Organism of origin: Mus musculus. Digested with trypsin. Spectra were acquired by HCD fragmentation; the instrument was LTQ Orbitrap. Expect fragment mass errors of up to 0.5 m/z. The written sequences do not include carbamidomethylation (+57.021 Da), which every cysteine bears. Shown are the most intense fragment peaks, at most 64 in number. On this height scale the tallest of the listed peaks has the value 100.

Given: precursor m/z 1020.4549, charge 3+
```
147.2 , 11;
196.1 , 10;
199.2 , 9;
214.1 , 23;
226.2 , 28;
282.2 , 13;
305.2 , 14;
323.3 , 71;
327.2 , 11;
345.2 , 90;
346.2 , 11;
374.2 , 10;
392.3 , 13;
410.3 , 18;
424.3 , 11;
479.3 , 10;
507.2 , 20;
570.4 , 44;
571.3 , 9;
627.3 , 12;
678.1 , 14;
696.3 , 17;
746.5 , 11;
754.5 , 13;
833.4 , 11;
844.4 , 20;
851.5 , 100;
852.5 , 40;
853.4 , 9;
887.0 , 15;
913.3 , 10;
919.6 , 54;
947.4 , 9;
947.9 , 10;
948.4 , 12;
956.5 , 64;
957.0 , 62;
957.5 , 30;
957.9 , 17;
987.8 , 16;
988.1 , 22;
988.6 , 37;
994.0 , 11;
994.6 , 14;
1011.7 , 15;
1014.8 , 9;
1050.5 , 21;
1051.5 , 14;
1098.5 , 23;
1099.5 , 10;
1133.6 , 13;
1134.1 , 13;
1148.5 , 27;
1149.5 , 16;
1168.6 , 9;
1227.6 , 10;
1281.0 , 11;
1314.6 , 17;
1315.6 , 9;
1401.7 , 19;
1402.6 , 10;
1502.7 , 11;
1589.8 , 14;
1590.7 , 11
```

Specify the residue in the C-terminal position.
K, lysine.

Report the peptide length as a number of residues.
It has 28 residues.

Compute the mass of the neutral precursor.
Result 3058.343 Da; calc: (m/z − 1.00728) × 3.

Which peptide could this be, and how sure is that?
GCSPPKS(ph)PEKPPQSTSSESCPPSPQPTK - 90%

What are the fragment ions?
y1+ 147.2; b3+ 305.2; y3-H2O+ 327.2; y3+ 345.2; y5+ 570.4; y5+ isotope 571.3; b6+ 627.3; b7-H3PO4+ 696.3; y7+ 754.5; y8-H2O+ 833.4; y8+ 851.5; y8+ isotope 852.5; y24+++ 887.0; y25+++ 919.6; y18++ 956.5; precursor-H3PO4+++ 988.1; y9-NH3+ 994.6; y9+ or y19-H2O++ 1011.7; precursor-H2O+++ 1014.8; b10-H3PO4+ 1050.5; b10-H3PO4+ isotope 1051.5; y10+ 1098.5; y10+ isotope 1099.5; y21++ 1133.6; b10+ 1148.5; b10+ isotope 1149.5; y11+ 1227.6; y23++ or y24-H3PO4++ 1281.0; y12+ or a12+ 1314.6; y13+ 1401.7; y13+ isotope 1402.6; y14+ 1502.7; y15+ 1589.8; y15+ isotope 1590.7

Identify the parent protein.
Serine/arginine repetitive matrix protein 2 (Srrm2, Q8BTI8), residues 400 to 427.

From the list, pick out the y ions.
y1, y3, y5, y7, y8, y10, y11, y13, y14, y15, y18, y21, y24 and y25.